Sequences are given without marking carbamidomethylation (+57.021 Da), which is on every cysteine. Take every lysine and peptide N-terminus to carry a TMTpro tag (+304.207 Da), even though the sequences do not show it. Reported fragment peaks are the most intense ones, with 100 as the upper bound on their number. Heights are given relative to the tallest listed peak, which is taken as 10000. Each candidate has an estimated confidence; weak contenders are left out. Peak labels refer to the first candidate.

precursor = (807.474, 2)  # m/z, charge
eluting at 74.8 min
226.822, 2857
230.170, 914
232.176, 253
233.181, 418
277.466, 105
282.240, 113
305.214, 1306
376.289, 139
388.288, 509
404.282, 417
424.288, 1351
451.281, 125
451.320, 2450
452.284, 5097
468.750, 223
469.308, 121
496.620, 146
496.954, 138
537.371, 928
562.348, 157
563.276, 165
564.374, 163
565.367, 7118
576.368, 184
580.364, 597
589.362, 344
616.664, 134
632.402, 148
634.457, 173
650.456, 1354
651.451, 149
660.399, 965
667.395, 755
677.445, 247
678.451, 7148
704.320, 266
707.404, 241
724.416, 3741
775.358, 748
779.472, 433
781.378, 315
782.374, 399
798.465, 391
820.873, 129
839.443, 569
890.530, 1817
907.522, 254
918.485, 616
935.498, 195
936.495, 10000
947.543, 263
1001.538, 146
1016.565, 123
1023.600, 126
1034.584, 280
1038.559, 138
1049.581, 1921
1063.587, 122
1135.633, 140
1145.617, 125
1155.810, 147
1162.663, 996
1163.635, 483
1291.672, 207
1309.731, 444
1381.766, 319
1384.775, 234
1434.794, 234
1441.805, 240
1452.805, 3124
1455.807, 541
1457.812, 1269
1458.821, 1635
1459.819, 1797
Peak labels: 451.320 -> y1+ | 580.364 -> y2+ | 667.395 -> y3+ | 724.416 -> y4+ | 839.443 -> y5+ | 936.495 -> y6+ | 468.750 -> y6++ | 1049.581 -> y7+ | 1162.663 -> y8+ | 452.284 -> b1+ | 565.367 -> b2+ | 678.451 -> b3+ | 890.530 -> b5+ | 947.543 -> b6+ | 1034.584 -> b7+ | 1163.635 -> b8+ | 562.348 -> y2-H2O+ | 918.485 -> y6-H2O+ | 1016.565 -> b7-H2O+ | 1145.617 -> b8-H2O+ | 424.288 -> a1+ | 537.371 -> a2+ | 650.456 -> a3+ | 1135.633 -> a8+ | 798.465 -> precursor-H2O++ | 305.214 -> tag ion
ID: FLLPDGSEK [secure, 99%]
Chemical formula: C62[13C]14H122N12[15N]4O21
Calculated mass: 1612.9322 Da
Matched intensity: 69%
Backbone bonds with an ion: 8 of 8
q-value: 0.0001
Protein match: Putative phosphatidate cytidiltransferase (Bd2894, Q6MJ89)
Position in protein: 242-250
Organism: Bdellovibrio bacteriovorus
Precursor neutral mass: 1612.933 Da
Order not shown by the fragments: none

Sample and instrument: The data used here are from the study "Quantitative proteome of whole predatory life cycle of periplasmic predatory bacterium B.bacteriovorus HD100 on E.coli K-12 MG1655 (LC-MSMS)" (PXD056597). The sample analysed here came from Bdellovibrio bacteriovorus HD100. Recorded for this sample: strain: HD100 and K-12 MG1655; material: cell pellet; genotype: wild type; medium: Ca/HEPES buffer. The peptides come from proteins digested with trypsin. The instrument in this experiment was Orbitrap Fusion Lumos.